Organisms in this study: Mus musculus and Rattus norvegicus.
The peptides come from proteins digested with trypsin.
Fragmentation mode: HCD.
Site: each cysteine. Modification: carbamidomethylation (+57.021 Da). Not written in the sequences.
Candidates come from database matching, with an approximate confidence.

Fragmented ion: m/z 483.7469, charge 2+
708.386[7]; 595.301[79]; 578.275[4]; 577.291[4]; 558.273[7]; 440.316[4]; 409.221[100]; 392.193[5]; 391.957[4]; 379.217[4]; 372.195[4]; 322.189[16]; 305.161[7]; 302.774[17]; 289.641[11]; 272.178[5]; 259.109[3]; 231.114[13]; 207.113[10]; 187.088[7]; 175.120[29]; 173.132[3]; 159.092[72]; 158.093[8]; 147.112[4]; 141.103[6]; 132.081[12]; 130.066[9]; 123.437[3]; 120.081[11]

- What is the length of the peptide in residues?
  Peptide length = 7 residues.

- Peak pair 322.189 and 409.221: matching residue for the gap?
  Spacing 87.032 -> serine (S), residue mass 87.032.

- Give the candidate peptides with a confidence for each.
  (-17.03)-QFLWSFR
Confidence in the match: very strong

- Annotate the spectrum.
  120.081: immonium F | 158.093: y1-17 | 159.092: immonium W | 175.120: y1 | 231.114: a2 | 259.109: b2 | 289.641: y4-17^2 | 305.161: y2-17 | 322.189: y2 | 372.195: b3 | 392.193: y3-17 | 409.221: y3 | 558.273: b4 | 577.291: y4-18 | 578.275: y4-17 | 595.301: y4 | 708.386: y5

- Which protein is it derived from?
  Cytohesin-1 (Cyth1, Q9QX11, Mus musculus), residues 147 to 153; it is shared, with other genes numbering 12.